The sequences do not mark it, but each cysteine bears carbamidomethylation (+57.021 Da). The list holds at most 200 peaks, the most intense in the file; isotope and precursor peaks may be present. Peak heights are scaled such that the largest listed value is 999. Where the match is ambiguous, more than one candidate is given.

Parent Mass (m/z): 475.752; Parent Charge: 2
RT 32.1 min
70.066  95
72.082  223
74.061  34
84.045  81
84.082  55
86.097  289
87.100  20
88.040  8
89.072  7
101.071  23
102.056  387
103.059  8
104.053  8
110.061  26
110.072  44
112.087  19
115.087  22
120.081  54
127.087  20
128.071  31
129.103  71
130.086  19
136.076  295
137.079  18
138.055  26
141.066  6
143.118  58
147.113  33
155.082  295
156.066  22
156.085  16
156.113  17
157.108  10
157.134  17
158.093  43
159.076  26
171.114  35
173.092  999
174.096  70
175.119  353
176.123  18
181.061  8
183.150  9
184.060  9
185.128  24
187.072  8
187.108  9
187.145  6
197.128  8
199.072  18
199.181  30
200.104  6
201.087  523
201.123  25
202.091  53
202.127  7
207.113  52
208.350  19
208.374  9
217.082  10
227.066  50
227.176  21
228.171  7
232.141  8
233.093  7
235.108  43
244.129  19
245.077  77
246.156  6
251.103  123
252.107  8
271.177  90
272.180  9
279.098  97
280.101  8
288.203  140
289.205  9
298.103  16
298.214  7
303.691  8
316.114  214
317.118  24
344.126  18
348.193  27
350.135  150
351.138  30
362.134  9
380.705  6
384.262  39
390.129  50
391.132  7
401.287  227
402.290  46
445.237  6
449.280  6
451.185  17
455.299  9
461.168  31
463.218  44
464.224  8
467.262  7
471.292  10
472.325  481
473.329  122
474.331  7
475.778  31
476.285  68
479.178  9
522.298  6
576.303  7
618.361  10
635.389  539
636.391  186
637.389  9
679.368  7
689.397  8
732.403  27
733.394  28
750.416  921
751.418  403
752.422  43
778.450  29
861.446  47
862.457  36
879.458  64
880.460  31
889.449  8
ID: AEDYALLR
Confidence: 99%
Could also be: none
Mods: none; Monoisotopic mass: 949.4869 Da; Share of listed intensity explained: 81%; Cleavages seen: 7 of 7; Protein match: Glucose-6-phosphate 1-dehydrogenase (zwf, A0AAW3NLI4)
Fragment assignments: [(175.12, "y1+"), (288.20, "y2+"), (401.29, "y3+"), (472.33, "y4+"), (635.39, "y5+"), (750.42, "y6+"), (879.46, "y7+"), (201.09, "b2+"), (316.11, "b3+"), (479.18, "b4+"), (157.11, "y1-H2O+"), (158.09, "y1-NH3+"), (271.18, "y2-NH3+"), (384.26, "y3-NH3+"), (455.30, "y4-NH3+"), (618.36, "y5-NH3+"), (732.40, "y6-H2O+"), (733.39, "y6-NH3+"), (861.45, "y7-H2O+"), (298.10, "b3-H2O+"), (461.17, "b4-H2O+"), (173.09, "a2+"), (451.19, "a4+"), (157.13, "internal-AL-CO"), (185.13, "internal-AL"), (199.18, "internal-LL-CO"), (207.11, "internal-YA-CO"), (217.08, "internal-ED-CO"), (227.07, "internal-ED-H2O"), (227.18, "internal-LL"), (235.11, "internal-YA"), (245.08, "internal-ED"), (251.10, "internal-DY-CO"), (279.10, "internal-DY"), (298.21, "internal-ALL"), (348.19, "internal-YAL"), (350.14, "internal-DYA"), (463.22, "internal-DYAL"), (84.05, "immonium E-H2O"), (86.10, "immonium L/I"), (88.04, "immonium D"), (102.06, "immonium E"), (112.09, "immonium R-NH3"), (136.08, "immonium Y"), (87.10, "immonium L/I M+1"), (103.06, "immonium E M+1"), (137.08, "immonium Y M+1"), (174.10, "a2+ M+1"), (176.12, "y1+ M+1"), (202.09, "b2+ M+1"), (252.11, "internal-DY-CO M+1"), (272.18, "y2-NH3+ M+1"), (280.10, "internal-DY M+1"), (289.21, "y2+ M+1"), (317.12, "b3+ M+1"), (351.14, "internal-DYA M+1"), (402.29, "y3+ M+1"), (464.22, "internal-DYAL M+1"), (473.33, "y4+ M+1"), (474.33, "y4+ M+2"), (636.39, "y5+ M+1"), (637.39, "y5+ M+2"), (751.42, "y6+ M+1"), (752.42, "y6+ M+2"), (880.46, "y7+ M+1")]

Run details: The sample was sourced from Burkholderia sp. H5.7(2011). Sample details: strain: SRS-46; genome: SAMN08567954; material: cells; treatment: untreated (no uranium); dose: 0 µM uranium; time: 1 day; medium: 4 M medium with 0.04% yeast extract. Peptides were produced with trypsin as the protease. The mass spectrometer used for acquisition was Q Exactive.